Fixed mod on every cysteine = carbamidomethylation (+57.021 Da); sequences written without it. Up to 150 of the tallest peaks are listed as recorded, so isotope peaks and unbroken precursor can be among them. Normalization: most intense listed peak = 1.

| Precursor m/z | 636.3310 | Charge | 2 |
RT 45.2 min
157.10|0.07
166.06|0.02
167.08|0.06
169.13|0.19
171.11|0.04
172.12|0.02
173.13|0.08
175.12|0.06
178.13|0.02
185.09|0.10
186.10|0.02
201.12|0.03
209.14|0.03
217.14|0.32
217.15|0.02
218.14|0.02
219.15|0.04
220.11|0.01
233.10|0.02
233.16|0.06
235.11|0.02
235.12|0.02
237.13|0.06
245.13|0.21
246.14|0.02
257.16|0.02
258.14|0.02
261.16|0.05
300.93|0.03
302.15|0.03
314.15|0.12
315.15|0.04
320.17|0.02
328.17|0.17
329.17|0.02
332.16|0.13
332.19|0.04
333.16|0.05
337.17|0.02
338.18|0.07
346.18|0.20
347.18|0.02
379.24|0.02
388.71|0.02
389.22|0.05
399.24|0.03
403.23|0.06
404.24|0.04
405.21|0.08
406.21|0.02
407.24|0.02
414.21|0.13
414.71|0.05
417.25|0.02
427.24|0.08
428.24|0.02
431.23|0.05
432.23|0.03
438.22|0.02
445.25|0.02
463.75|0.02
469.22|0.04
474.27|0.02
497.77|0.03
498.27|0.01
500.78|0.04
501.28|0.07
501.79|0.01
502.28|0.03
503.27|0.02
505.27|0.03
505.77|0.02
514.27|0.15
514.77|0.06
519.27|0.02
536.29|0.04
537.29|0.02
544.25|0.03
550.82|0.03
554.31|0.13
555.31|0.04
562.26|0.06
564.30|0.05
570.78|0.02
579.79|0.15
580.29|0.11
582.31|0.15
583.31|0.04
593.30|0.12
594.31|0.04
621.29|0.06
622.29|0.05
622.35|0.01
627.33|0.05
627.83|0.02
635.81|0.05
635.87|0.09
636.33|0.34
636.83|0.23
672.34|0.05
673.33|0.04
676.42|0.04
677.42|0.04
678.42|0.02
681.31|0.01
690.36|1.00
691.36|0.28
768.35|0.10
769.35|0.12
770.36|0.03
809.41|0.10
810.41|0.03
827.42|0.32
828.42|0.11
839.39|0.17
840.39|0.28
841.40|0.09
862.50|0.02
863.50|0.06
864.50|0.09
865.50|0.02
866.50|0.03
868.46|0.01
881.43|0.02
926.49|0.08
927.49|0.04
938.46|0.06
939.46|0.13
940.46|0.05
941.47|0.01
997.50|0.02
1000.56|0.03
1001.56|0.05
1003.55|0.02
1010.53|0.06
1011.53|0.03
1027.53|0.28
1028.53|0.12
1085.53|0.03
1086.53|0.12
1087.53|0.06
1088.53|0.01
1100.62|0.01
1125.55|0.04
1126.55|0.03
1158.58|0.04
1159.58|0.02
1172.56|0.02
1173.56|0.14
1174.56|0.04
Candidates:
- IMTVHPGFGGQK | 0.99
PTMs: none
Molecular formula: C57H90N16O15S
Calculated mass: 1270.6492 Da
Intensity explained: 58%
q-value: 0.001
Measured neutral mass: 1270.647 Da
Order taken from the database: G7-F8
Matched peaks:
y3 332.19
y4 389.22
y6 593.30
y7 690.36
y8 827.42
y8 2+ 414.21
y9 926.49
y9 2+ 463.75
y10 1027.53
y10 2+ 514.27
y11 1158.58
y11 2+ 579.79
b2 245.13
b3 346.18
b4 445.25
b5 582.31
b10 997.50
b11 1125.55
y2-H2O 257.16
y2-NH3 258.14
y7-NH3 673.33
y7-NH3 2+ 337.17
y10-H2O 2+ 505.27
y11-H2O 2+ 570.78
b3-H2O 328.17
b4-H2O 427.24
b5-H2O 564.30
a2 217.14
a4 417.25
a5 554.31
parent-H2O 2+ 627.33
parent 2+ 636.33
int TV-CO 173.13
int TV 201.12
int VH-CO 209.14
int MT 233.10
int HP 235.12
int VH 237.13
int PGF 302.15
int TVH-H2O 320.17
int TVH 338.18
int MTVH 469.22
int PGFGGQ 544.25
a2 13C 218.14
b2 13C 246.14
b3-H2O 13C 329.17
b3 13C 347.18
y8 2+ 13C 414.71
b4-H2O 13C 428.24
y10-H2O 2+ 13C 505.77
y10 2+ 13C 514.77
a5 13C 555.31
y11 2+ 13C 580.29
b5 13C 583.31
y6 13C 594.31
parent-H2O 2+ 13C 627.83
parent 2+ 13C 636.83
y7 13C 691.36
y8 13C 828.42
y9 13C 927.49
y10 13C 1028.53
b11 13C 1126.55
y11 13C 1159.58

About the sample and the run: Mycelia grown in YEPD, lysed in urea buffer, TCA/acetone precipitated, trypsin digested, high-pH reverse-phase fractionated, anti-lactyllysine immunoaffinity enriched; nanoLC C18 reversed-phase, Q Exactive Orbitrap data-dependent MS/MS. The sample: organism: Botrytis cinerea; strain: B05.10; material: mycelium; genotype: wild type; medium: YEPD; extract: anti-lactyllysine enriched tryptic peptides. For digestion, trypsin was used. Fragmentation: HCD; instrument: Q Exactive HF.